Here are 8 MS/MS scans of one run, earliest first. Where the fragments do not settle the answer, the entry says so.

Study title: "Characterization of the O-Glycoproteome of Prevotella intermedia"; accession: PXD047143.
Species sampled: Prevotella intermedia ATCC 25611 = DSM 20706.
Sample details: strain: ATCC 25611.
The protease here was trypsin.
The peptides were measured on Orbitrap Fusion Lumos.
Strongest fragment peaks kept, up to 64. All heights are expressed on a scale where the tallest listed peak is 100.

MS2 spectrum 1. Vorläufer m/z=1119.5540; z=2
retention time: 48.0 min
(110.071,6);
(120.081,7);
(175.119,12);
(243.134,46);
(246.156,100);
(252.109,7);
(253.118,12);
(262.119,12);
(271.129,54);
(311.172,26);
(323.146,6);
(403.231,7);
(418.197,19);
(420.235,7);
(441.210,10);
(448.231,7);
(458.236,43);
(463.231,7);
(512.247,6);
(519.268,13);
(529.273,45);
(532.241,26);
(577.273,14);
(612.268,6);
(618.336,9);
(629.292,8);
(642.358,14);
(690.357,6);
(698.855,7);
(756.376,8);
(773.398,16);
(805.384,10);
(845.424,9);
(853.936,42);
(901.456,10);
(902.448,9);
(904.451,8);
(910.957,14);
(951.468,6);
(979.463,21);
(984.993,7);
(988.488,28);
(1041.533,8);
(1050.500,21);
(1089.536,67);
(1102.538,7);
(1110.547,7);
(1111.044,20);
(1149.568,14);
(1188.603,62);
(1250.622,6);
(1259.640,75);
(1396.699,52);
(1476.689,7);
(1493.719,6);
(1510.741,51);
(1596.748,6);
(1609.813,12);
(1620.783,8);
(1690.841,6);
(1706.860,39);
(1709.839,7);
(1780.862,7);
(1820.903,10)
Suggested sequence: [Acetyl]-DIFNPVNHAVTSQMIAPDAR
Assignment confidence: 0.45
Competing matches: anything else (prob. 0.55)
Interpreted peaks:
(110.071,6) (imm H);
(120.081,7) (imm F);
(175.119,12) (y1);
(243.134,46) (a2);
(246.156,100) (y2);
(252.109,7) (internal NH);
(253.118,12) (b2-H2O);
(262.119,12) (internal FN);
(271.129,54) (b2);
(311.172,26) (internal NPV);
(323.146,6) (internal NHA);
(403.231,7) (unassigned);
(418.197,19) (b3);
(420.235,7) (unassigned);
(441.210,10) (y4-NH3);
(448.231,7) (internal PVNH);
(458.236,43) (y4);
(463.231,7) (unassigned);
(512.247,6) (y5-NH3);
(519.268,13) (internal PVNHA);
(529.273,45) (y5);
(532.241,26) (b4);
(577.273,14) (unassigned);
(612.268,6) (b5-NH3);
(618.336,9) (internal PVNHAV);
(629.292,8) (b5);
(642.358,14) (y6);
(690.357,6) (unassigned);
(698.855,7) (y13++);
(756.376,8) (y7-NH3);
(773.398,16) (y7);
(805.384,10) (unassigned);
(845.424,9) (y16-NH3++);
(853.936,42) (y16++);
(901.456,10) (y8);
(902.448,9) (y17-NH3++);
(904.451,8) (unassigned);
(910.957,14) (y17++);
(951.468,6) (a8);
(979.463,21) (b8);
(984.993,7) (unassigned);
(988.488,28) (y9);
(1041.533,8) (unassigned);
(1050.500,21) (b9);
(1089.536,67) (y10);
(1102.538,7) (unassigned);
(1110.547,7) (prec-H2O++);
(1111.044,20) (prec-NH3++);
(1149.568,14) (b10);
(1188.603,62) (y11);
(1250.622,6) (b11);
(1259.640,75) (y12);
(1396.699,52) (y13);
(1476.689,7) (unassigned);
(1493.719,6) (y14-NH3);
(1510.741,51) (y14);
(1596.748,6) (b14);
(1609.813,12) (y15);
(1620.783,8) (unassigned);
(1690.841,6) (unassigned);
(1706.860,39) (y16);
(1709.839,7) (b15);
(1780.862,7) (b16);
(1820.903,10) (y17)

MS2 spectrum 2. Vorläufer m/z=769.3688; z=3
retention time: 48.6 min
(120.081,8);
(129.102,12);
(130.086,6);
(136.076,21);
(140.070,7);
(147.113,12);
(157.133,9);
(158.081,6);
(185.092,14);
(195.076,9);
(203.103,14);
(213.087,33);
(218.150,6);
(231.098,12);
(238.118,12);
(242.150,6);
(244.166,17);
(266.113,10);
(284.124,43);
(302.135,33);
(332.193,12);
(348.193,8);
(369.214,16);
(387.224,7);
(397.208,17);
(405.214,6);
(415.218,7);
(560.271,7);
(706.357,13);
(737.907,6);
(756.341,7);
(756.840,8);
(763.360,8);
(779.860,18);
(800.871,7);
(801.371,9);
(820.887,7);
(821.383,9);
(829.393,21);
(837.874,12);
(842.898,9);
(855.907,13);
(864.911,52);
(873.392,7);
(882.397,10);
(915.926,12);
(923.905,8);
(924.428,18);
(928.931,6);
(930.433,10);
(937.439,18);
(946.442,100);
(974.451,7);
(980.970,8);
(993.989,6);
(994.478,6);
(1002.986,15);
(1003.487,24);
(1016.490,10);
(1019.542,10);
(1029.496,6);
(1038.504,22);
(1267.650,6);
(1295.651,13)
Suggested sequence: ETAIYAVGTSLVIEDC[Carbamidomethyl]TINAK, carrying a calcium ion in place of two protons (+37.947 Da) at an undetermined site
Assignment confidence: 0.90
Interpreted peaks:
(120.081,8) (unassigned);
(129.102,12) (y1-H2O);
(130.086,6) (y1-NH3);
(136.076,21) (imm Y);
(140.070,7) (unassigned);
(147.113,12) (y1);
(157.133,9) (unassigned);
(158.081,6) (unassigned);
(185.092,14) (unassigned);
(195.076,9) (unassigned);
(203.103,14) (a2);
(213.087,33) (b2-H2O);
(218.150,6) (y2);
(231.098,12) (b2);
(238.118,12) (unassigned);
(242.150,6) (unassigned);
(244.166,17) (unassigned);
(266.113,10) (unassigned);
(284.124,43) (b3-H2O);
(302.135,33) (b3);
(332.193,12) (y3);
(348.193,8) (internal AIY);
(369.214,16) (unassigned);
(387.224,7) (a4);
(397.208,17) (b4-H2O);
(405.214,6) (unassigned);
(415.218,7) (b4);
(560.271,7) (b5-H2O);
(706.357,13) (y6);
(737.907,6) (unassigned);
(756.341,7) (unassigned);
(756.840,8) (unassigned);
(763.360,8) (prec-H2O+++);
(779.860,18) (y14++);
(800.871,7) (unassigned);
(801.371,9) (unassigned);
(820.887,7) (y15-NH3++);
(821.383,9) (y7);
(829.393,21) (y15++);
(837.874,12) (unassigned);
(842.898,9) (unassigned);
(855.907,13) (y16-H2O++);
(864.911,52) (y16++);
(873.392,7) (unassigned);
(882.397,10) (unassigned);
(915.926,12) (unassigned);
(923.905,8) (unassigned);
(924.428,18) (unassigned);
(928.931,6) (unassigned);
(930.433,10) (unassigned);
(937.439,18) (y17-H2O++);
(946.442,100) (y17++);
(974.451,7) (unassigned);
(980.970,8) (unassigned);
(993.989,6) (y18-H2O++);
(994.478,6) (y18-NH3++);
(1002.986,15) (y18++);
(1003.487,24) (y18++ isotope);
(1016.490,10) (unassigned);
(1019.542,10) (unassigned);
(1029.496,6) (y19-H2O++);
(1038.504,22) (y19++);
(1267.650,6) (unassigned);
(1295.651,13) (unassigned)

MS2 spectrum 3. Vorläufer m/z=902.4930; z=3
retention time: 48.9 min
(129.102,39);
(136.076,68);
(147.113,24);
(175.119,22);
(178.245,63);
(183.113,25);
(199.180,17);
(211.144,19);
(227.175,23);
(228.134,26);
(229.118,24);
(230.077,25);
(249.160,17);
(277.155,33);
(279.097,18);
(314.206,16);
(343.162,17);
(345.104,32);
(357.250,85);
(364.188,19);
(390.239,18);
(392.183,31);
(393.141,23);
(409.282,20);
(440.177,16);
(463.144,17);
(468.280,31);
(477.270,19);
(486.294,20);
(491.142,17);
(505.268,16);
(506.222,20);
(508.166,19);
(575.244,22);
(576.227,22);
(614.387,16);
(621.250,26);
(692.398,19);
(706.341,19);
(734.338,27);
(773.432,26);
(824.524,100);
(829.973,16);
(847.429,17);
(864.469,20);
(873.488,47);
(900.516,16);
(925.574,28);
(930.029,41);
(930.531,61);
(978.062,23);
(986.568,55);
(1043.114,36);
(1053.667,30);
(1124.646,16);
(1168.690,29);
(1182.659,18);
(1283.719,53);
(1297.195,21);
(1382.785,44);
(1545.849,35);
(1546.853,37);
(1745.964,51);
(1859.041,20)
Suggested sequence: LN[Deamidated]NDYILISLYVDDKTPLKEPIK
Assignment confidence: 0.55
Competing matches: LNN[Deamidated]DYILISLYVDDKTPLKEPIK (prob. 0.45)
Interpreted peaks, assuming the first:
(129.102,39) (y1-H2O);
(136.076,68) (imm Y);
(147.113,24) (y1);
(175.119,22) (unassigned);
(178.245,63) (unassigned);
(183.113,25) (unassigned);
(199.180,17) (internal IL-CO);
(211.144,19) (internal PL);
(227.175,23) (internal IL);
(228.134,26) (unassigned);
(229.118,24) (b2);
(230.077,25) (internal N[Deamidated]N);
(249.160,17) (internal YI-CO);
(277.155,33) (internal YI);
(279.097,18) (internal DY);
(314.206,16) (internal LIS);
(343.162,17) (b3);
(345.104,32) (internal N[Deamidated]ND);
(357.250,85) (y3);
(364.188,19) (internal SLY);
(390.239,18) (internal YIL);
(392.183,31) (internal DYI);
(393.141,23) (internal NDY);
(409.282,20) (unassigned);
(440.177,16) (b4-H2O);
(463.144,17) (unassigned);
(468.280,31) (y4-H2O);
(477.270,19) (internal ISLY);
(486.294,20) (y4);
(491.142,17) (unassigned);
(505.268,16) (internal DYIL);
(506.222,20) (internal NDYI);
(508.166,19) (internal N[Deamidated]NDY);
(575.244,22) (unassigned);
(576.227,22) (unassigned);
(614.387,16) (y5);
(621.250,26) (b5);
(692.398,19) (unassigned);
(706.341,19) (a6);
(734.338,27) (b6);
(773.432,26) (y13++);
(824.524,100) (y7);
(829.973,16) (y14++);
(847.429,17) (unassigned);
(864.469,20) (unassigned);
(873.488,47) (y15++);
(900.516,16) (unassigned);
(925.574,28) (y8);
(930.029,41) (y16++);
(930.531,61) (y16++ isotope);
(978.062,23) (y17-NH3++);
(986.568,55) (y17++);
(1043.114,36) (y18++);
(1053.667,30) (y9);
(1124.646,16) (y19++);
(1168.690,29) (y10);
(1182.659,18) (unassigned);
(1283.719,53) (y11);
(1297.195,21) (unassigned);
(1382.785,44) (y12);
(1545.849,35) (y13);
(1546.853,37) (y13 isotope);
(1745.964,51) (y15);
(1859.041,20) (y16)

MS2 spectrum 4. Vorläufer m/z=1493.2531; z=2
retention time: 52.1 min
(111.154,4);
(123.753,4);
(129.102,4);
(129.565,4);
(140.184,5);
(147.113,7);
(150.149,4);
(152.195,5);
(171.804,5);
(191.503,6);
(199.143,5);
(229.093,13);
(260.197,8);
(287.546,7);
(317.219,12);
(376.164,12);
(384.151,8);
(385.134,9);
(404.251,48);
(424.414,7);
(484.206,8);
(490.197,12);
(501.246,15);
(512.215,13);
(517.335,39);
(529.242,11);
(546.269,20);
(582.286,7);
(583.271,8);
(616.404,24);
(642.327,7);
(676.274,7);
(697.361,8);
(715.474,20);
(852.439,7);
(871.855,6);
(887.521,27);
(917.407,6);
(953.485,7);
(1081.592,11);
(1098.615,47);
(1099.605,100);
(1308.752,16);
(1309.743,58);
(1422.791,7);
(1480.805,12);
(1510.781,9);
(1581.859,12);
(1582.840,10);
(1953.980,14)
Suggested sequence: GINNFIM[Oxidation]GAVDQQTGNPLPN[Deamidated]GDVVISGIK
Assignment confidence: 0.75
Competing matches: GINNFIM[Oxidation]GAVDQQTGN[Deamidated]PLPNGDVVISGIK (prob. 0.05); anything else (prob. 0.20)
Interpreted peaks, assuming the first:
(111.154,4) (unassigned);
(123.753,4) (unassigned);
(129.102,4) (y1-H2O);
(129.565,4) (unassigned);
(140.184,5) (unassigned);
(147.113,7) (y1);
(150.149,4) (unassigned);
(152.195,5) (unassigned);
(171.804,5) (unassigned);
(191.503,6) (unassigned);
(199.143,5) (internal VV);
(229.093,13) (internal NN);
(260.197,8) (y2);
(287.546,7) (unassigned);
(317.219,12) (y3);
(376.164,12) (internal NNF);
(384.151,8) (unassigned);
(385.134,9) (internal PN[Deamidated]GD);
(404.251,48) (y4);
(424.414,7) (unassigned);
(484.206,8) (internal PN[Deamidated]GDV);
(490.197,12) (unassigned);
(501.246,15) (unassigned);
(512.215,13) (unassigned);
(517.335,39) (y5);
(529.242,11) (b5-NH3);
(546.269,20) (b5);
(582.286,7) (unassigned);
(583.271,8) (internal PN[Deamidated]GDVV);
(616.404,24) (y6);
(642.327,7) (b6-NH3);
(676.274,7) (unassigned);
(697.361,8) (unassigned);
(715.474,20) (y7);
(852.439,7) (unassigned);
(871.855,6) (unassigned);
(887.521,27) (y9);
(917.407,6) (unassigned);
(953.485,7) (unassigned);
(1081.592,11) (y11-H2O);
(1098.615,47) (unassigned);
(1099.605,100) (y11);
(1308.752,16) (unassigned);
(1309.743,58) (y13);
(1422.791,7) (unassigned);
(1480.805,12) (y15);
(1510.781,9) (unassigned);
(1581.859,12) (y16);
(1582.840,10) (unassigned);
(1953.980,14) (unassigned)

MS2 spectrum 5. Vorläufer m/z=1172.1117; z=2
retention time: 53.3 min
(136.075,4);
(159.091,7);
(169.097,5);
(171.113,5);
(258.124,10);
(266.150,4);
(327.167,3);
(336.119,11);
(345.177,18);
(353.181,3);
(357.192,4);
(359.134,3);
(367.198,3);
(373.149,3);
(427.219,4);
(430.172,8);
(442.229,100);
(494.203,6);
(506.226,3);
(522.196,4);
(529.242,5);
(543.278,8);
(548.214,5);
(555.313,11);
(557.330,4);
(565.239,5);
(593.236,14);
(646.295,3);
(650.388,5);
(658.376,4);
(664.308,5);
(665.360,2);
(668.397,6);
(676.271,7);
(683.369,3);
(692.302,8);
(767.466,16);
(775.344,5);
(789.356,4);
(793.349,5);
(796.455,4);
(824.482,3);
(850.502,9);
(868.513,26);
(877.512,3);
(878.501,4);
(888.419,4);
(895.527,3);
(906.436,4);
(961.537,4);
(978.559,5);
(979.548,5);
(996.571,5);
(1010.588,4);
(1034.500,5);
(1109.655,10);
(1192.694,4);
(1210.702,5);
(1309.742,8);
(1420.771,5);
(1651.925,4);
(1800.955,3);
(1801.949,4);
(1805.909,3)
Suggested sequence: YGDWAVTIQPLTDKLVTPPASA
Assignment confidence: 0.90
Mass error: -3.0 ppm
Cleavages seen: 10 of 21
Peptide ends: one end was not made by the enzyme
Order not shown by the fragments: Y1-D3, P10-V16, P19-A22
Interpreted peaks:
(136.075,4) (imm Y);
(159.091,7) (imm W);
(169.097,5) (internal PA);
(171.113,5) (internal AV);
(258.124,10) (internal WA);
(266.150,4) (internal PPA);
(327.167,3) (y4-H2O);
(336.119,11) (b3);
(345.177,18) (y4);
(353.181,3) (internal PPAS);
(357.192,4) (internal WAV);
(359.134,3) (internal GDW);
(367.198,3) (internal TPPA);
(373.149,3) (internal DWA);
(427.219,4) (internal PLTD);
(430.172,8) (internal GDWA);
(442.229,100) (y5);
(494.203,6) (a4);
(506.226,3) (unassigned);
(522.196,4) (b4);
(529.242,5) (unassigned);
(543.278,8) (y6);
(548.214,5) (unassigned);
(555.313,11) (internal PLTDK);
(557.330,4) (unassigned);
(565.239,5) (a5);
(593.236,14) (b5);
(646.295,3) (unassigned);
(650.388,5) (unassigned);
(658.376,4) (unassigned);
(664.308,5) (a6);
(665.360,2) (unassigned);
(668.397,6) (internal PLTDKL);
(676.271,7) (unassigned);
(683.369,3) (unassigned);
(692.302,8) (b6);
(767.466,16) (unassigned);
(775.344,5) (b7-H2O);
(789.356,4) (unassigned);
(793.349,5) (b7);
(796.455,4) (unassigned);
(824.482,3) (unassigned);
(850.502,9) (unassigned);
(868.513,26) (unassigned);
(877.512,3) (unassigned);
(878.501,4) (unassigned);
(888.419,4) (b8-H2O);
(895.527,3) (unassigned);
(906.436,4) (b8);
(961.537,4) (unassigned);
(978.559,5) (unassigned);
(979.548,5) (unassigned);
(996.571,5) (unassigned);
(1010.588,4) (unassigned);
(1034.500,5) (b9);
(1109.655,10) (unassigned);
(1192.694,4) (unassigned);
(1210.702,5) (unassigned);
(1309.742,8) (y13);
(1420.771,5) (y14-NH3);
(1651.925,4) (y16);
(1800.955,3) (b16);
(1801.949,4) (b16 isotope);
(1805.909,3) (unassigned)

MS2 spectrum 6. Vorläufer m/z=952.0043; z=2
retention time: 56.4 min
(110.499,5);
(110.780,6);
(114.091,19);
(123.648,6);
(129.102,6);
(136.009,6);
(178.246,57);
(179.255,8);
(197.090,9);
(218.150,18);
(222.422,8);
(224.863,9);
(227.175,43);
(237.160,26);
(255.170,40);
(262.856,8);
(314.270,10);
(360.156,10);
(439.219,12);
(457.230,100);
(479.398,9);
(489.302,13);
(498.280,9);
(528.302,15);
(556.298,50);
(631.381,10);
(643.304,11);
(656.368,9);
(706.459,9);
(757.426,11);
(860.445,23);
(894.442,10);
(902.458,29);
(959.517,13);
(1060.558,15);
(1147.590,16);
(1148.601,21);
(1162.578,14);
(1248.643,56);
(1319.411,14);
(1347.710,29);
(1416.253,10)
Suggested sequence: [Acetyl]-VLSDVVTSTVNDAATAVAK
Assignment confidence: 0.85
Competing matches: anything else (prob. 0.15)
Mass error: -0.3 ppm
Cleavages seen: 11 of 18
Order not shown by the fragments: V1-L2, S3-D4, N11-D12, T15-V17, A18-K19
Interpreted peaks:
(110.499,5) (unassigned);
(110.780,6) (unassigned);
(114.091,19) (a1);
(123.648,6) (unassigned);
(129.102,6) (y1-H2O);
(136.009,6) (unassigned);
(178.246,57) (unassigned);
(179.255,8) (unassigned);
(197.090,9) (unassigned);
(218.150,18) (y2);
(222.422,8) (unassigned);
(224.863,9) (unassigned);
(227.175,43) (a2);
(237.160,26) (b2-H2O);
(255.170,40) (b2);
(262.856,8) (unassigned);
(314.270,10) (unassigned);
(360.156,10) (unassigned);
(439.219,12) (b4-H2O);
(457.230,100) (b4);
(479.398,9) (unassigned);
(489.302,13) (y5);
(498.280,9) (unassigned);
(528.302,15) (a5);
(556.298,50) (b5);
(631.381,10) (y7);
(643.304,11) (unassigned);
(656.368,9) (unassigned);
(706.459,9) (unassigned);
(757.426,11) (unassigned);
(860.445,23) (y9);
(894.442,10) (unassigned);
(902.458,29) (unassigned);
(959.517,13) (y10);
(1060.558,15) (y11);
(1147.590,16) (y12);
(1148.601,21) (y12 isotope);
(1162.578,14) (unassigned);
(1248.643,56) (y13);
(1319.411,14) (unassigned);
(1347.710,29) (y14);
(1416.253,10) (unassigned)

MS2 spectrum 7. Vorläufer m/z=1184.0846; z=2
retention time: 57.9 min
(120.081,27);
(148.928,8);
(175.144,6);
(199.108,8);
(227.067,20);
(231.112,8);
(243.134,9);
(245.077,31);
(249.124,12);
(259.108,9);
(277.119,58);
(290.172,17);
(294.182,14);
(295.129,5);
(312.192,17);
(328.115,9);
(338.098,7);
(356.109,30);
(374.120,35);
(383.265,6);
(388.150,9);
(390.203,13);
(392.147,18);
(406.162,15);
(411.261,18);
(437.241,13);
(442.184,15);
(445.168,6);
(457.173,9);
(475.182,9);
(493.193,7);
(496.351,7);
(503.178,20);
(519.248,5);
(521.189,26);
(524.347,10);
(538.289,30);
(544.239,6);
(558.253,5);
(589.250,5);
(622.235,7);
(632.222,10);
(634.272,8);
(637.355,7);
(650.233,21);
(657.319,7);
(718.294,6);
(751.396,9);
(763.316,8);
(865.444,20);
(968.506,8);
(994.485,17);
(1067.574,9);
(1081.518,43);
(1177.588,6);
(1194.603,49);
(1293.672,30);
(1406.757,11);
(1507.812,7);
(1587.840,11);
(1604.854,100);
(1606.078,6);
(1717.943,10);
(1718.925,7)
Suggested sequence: unidentified

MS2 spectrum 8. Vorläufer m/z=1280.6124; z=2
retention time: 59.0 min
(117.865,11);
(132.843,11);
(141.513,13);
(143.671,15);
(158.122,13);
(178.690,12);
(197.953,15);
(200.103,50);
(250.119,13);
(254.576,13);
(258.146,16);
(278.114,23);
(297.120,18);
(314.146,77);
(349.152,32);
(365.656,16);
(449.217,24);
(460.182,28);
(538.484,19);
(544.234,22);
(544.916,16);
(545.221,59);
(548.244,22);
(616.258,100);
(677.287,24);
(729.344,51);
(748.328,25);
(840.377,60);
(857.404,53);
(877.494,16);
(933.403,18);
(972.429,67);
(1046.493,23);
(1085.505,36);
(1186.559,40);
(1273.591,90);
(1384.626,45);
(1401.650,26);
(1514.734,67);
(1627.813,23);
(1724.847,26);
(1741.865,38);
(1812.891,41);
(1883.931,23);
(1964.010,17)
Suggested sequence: AQNYAEAANLLQSTLDQLAGN[Ammonia-loss]DEK
Assignment confidence: 0.70
Competing matches: anything else (prob. 0.30)
Interpreted peaks:
(117.865,11) (unassigned);
(132.843,11) (unassigned);
(141.513,13) (unassigned);
(143.671,15) (unassigned);
(158.122,13) (unassigned);
(178.690,12) (unassigned);
(197.953,15) (unassigned);
(200.103,50) (b2);
(250.119,13) (internal NY-CO);
(254.576,13) (unassigned);
(258.146,16) (y2-H2O);
(278.114,23) (internal NY);
(297.120,18) (b3-NH3);
(314.146,77) (b3);
(349.152,32) (internal NYA);
(365.656,16) (unassigned);
(449.217,24) (unassigned);
(460.182,28) (b4-NH3);
(538.484,19) (unassigned);
(544.234,22) (unassigned);
(544.916,16) (unassigned);
(545.221,59) (y5);
(548.244,22) (b5);
(616.258,100) (y6);
(677.287,24) (b6);
(729.344,51) (y7);
(748.328,25) (b7);
(840.377,60) (y8-NH3);
(857.404,53) (y8);
(877.494,16) (unassigned);
(933.403,18) (b9);
(972.429,67) (y9);
(1046.493,23) (b10);
(1085.505,36) (y10);
(1186.559,40) (y11);
(1273.591,90) (y12);
(1384.626,45) (y13-NH3);
(1401.650,26) (y13);
(1514.734,67) (y14);
(1627.813,23) (y15);
(1724.847,26) (y16-NH3);
(1741.865,38) (y16);
(1812.891,41) (y17);
(1883.931,23) (y18);
(1964.010,17) (unassigned)